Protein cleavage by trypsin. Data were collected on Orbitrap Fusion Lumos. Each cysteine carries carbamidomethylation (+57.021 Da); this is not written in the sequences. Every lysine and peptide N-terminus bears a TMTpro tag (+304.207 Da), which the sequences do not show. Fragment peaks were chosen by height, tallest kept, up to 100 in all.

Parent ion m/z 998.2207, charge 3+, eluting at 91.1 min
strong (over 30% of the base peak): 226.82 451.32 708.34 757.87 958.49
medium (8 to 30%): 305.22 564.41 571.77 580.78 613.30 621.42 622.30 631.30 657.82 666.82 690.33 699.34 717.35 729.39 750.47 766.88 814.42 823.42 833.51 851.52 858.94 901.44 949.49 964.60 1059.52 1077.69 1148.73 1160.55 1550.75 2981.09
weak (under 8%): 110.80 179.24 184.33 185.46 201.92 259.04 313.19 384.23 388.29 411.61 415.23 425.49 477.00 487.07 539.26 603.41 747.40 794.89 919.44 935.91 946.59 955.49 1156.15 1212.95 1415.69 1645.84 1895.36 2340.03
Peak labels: no assignments
Matches: no reliable match
Measured neutral mass: 2991.640 Da